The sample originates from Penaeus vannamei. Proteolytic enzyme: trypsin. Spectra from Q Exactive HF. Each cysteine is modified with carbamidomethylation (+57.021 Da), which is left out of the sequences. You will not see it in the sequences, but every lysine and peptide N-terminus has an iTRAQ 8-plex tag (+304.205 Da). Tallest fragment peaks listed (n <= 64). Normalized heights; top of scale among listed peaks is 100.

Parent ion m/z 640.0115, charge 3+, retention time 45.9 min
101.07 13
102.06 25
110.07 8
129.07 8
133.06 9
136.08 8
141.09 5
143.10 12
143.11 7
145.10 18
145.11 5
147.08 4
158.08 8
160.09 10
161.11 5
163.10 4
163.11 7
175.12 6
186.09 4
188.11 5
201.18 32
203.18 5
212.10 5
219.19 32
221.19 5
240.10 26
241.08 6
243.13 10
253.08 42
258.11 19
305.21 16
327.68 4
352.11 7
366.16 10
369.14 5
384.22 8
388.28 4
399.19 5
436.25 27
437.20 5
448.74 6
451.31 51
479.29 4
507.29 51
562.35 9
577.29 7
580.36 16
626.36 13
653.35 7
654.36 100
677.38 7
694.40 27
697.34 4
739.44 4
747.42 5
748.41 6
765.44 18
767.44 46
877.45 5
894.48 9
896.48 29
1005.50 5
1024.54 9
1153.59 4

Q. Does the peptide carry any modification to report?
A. No, nothing to report.

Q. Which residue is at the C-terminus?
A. Residue: lysine (K).

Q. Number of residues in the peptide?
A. It contains 11 residues.

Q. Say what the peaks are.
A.
451.31	y1
580.36	y2
694.40	y3
765.44	y4
894.48	y5
436.25	b1
507.29	b2
654.36	b3
767.44	b4
896.48	b5
1024.54	b6
1153.59	b7
562.35	y2-H2O
677.38	y3-NH3
747.42	y4-H2O
748.41	y4-NH3
877.45	y5-NH3
1005.50	y6-NH3
479.29	a2
626.36	a3
739.44	a4
186.09	internal AN
240.10	internal EQ-H2O
243.13	internal IE
258.11	internal EQ
101.07	immonium Q
102.06	immonium E
305.21	tag ion

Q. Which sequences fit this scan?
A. MAFIEQEANEK
Confidence in the match: confident
Other candidates: none

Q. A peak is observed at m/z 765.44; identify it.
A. The peak at m/z 765.44 comes from y4, that is, the last 4 residues (ANEK), charge 1+.

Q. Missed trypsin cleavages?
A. It has none.

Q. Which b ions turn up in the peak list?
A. b1, b2, b3, b4, b5, b6 and b7.